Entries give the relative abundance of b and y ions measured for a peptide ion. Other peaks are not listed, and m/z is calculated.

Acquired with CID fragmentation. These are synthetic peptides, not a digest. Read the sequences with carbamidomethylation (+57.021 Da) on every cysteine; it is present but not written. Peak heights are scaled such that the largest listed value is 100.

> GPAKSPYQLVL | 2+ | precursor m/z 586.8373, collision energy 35
226.119|1 = b3
231.170|4 = y2
344.254|1 = y3
354.214|20 = b4
415.214|2 = b8²⁺
441.246|12 = b5
472.313|44 = y4
521.290|100 = b10²⁺
558.327|3 = y10²⁺
701.362|2 = b7
732.429|3 = y6
819.461|4 = y7
829.420|6 = b8
942.504|18 = b9

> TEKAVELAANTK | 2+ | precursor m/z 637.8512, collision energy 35
231.098|2 = b2
248.160|3 = y2
359.193|10 = b3
362.203|5 = y3
386.216|2 = b7²⁺
423.240|3 = y8²⁺
430.230|28 = b4
433.241|14 = y4
457.253|5 = b9²⁺
458.759|2 = y9²⁺
504.278|21 = y5
514.275|12 = b10²⁺
522.806|100 = y10²⁺
529.298|19 = b5
564.798|19 = b11²⁺
587.327|9 = y11²⁺
617.362|34 = y6
658.341|12 = b6
746.404|48 = y7
771.425|21 = b7
842.462|14 = b8
845.473|47 = y8
913.499|7 = b9
916.510|59 = y9
1027.542|7 = b10
1044.605|14 = y10
1128.589|9 = b11

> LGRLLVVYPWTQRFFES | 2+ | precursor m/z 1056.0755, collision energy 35
327.214|3 = b3
440.298|2 = b4
553.382|5 = b5
599.361|2 = b10²⁺
652.450|13 = b6
680.820|1 = y10²⁺
685.330|2 = y5
713.914|1 = b12²⁺
730.354|2 = y11²⁺
751.519|17 = b7
791.964|16 = b13²⁺
813.389|3 = y6
836.430|3 = y13²⁺
865.499|4 = b14²⁺
892.972|3 = y14²⁺
914.582|37 = b8
939.033|12 = b15²⁺
971.023|8 = y15²⁺
999.533|28 = y16²⁺
1003.554|100 = b16²⁺
1011.635|7 = b9
1100.516|3 = y8
1197.714|43 = b10
1298.762|4 = b11
1360.632|27 = y10
1426.821|5 = b12
1459.700|19 = y11
1558.769|10 = y12
1671.853|6 = y13
1784.937|10 = y14